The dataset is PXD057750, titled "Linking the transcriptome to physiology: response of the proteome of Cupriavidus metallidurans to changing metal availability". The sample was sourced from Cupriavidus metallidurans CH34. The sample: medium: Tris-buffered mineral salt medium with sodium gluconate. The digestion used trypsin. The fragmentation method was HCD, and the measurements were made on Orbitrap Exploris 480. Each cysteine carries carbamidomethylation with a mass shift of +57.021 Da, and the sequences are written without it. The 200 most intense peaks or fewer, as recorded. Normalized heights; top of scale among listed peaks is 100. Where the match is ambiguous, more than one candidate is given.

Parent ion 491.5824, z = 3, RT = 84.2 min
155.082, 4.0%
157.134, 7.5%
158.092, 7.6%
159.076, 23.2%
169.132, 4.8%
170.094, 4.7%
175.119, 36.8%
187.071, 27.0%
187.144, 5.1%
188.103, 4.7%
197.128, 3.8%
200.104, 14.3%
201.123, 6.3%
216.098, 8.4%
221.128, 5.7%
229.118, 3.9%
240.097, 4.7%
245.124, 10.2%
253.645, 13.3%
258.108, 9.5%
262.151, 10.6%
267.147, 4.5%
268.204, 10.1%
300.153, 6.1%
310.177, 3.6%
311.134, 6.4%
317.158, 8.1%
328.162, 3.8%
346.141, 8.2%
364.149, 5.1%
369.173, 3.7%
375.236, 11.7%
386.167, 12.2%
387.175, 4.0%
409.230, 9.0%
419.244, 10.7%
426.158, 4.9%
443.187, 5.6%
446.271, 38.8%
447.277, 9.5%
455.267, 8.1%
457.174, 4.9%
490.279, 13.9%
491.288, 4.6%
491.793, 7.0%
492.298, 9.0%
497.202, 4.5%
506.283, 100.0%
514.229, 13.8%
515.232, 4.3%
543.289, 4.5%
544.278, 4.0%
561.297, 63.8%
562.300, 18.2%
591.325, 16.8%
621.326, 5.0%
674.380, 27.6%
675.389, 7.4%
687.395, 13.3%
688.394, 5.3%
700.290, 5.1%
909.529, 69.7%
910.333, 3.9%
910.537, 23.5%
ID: DAAQQADVLDALSR [confident, 99%]
Modified residues: none | Molecular formula: C60H101N19O24 | Calculated monoisotopic mass: 1471.7267 Da | Matched intensity: 48% | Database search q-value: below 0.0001 | Stretches of unproven order: D1-A2, A6-D7
Peak assignments:
y1-NH3 158.092
a2 159.076
y1 175.119
b2 187.071
int AQ 200.104
int LS 201.123
int LD 229.118
b3-H2O 240.097
y2-NH3 245.124
b3 258.108
y2 262.151
int LDA 300.153
int AQQ 328.162
y3 375.236
b4 386.167
int QQAD 443.187
y4 446.271
y4 iso1 447.277
b5-NH3 497.202
b5 514.229
b5 iso1 515.232
y5-H2O 543.289
y5-NH3 544.278
y5 561.297
y5 iso1 562.300
y6 674.380
y6 iso1 675.389
b7 700.290